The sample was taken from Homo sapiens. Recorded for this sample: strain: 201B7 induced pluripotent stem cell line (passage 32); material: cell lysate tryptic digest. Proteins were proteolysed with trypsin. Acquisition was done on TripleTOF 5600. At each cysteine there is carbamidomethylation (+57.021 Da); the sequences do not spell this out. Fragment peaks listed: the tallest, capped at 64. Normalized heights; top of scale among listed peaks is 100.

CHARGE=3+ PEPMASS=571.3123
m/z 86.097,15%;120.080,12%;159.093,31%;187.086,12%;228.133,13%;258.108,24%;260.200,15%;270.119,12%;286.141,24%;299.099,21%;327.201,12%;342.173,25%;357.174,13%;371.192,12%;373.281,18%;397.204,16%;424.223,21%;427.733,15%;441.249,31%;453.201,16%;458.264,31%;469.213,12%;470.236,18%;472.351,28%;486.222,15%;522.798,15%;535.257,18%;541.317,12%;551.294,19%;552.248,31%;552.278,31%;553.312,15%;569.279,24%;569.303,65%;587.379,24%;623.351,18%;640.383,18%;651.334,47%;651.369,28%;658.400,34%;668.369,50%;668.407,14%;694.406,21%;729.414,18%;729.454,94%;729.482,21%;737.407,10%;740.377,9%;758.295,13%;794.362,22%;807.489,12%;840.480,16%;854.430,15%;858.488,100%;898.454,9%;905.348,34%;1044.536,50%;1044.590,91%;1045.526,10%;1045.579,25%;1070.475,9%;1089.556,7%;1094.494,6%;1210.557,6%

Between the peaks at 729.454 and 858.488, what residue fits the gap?
Here the gap is 129.034, a match for glutamate (E) with its residue mass of 129.043.

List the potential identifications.
QVVNQVWEAADVLIK
P(correct): 99%

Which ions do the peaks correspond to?
86.097 is immonium L/I, 159.093 is immonium W, 228.133 is b2, 258.108 is int(AAD), 260.200 is y2, 286.141 is int(ADV), 327.201 is b3, 373.281 is y3, 424.223 is b4-NH3, 441.249 is b4, 472.351 is y4, 522.798 is y9 2+, 551.294 is b5-H2O, 552.278 is b5-NH3, 569.303 is b5, 587.379 is y5, 640.383 is a6, 651.334 is b6-NH3, 668.369 is b6, 729.454 is y7, 840.480 is y8-H2O, 858.488 is y8, 1044.590 is y9

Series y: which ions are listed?
y2, y3, y4, y5, y7, y8 and y9.

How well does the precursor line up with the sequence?
m/z calculated: 571.3174. Resulting error: -9.0 ppm.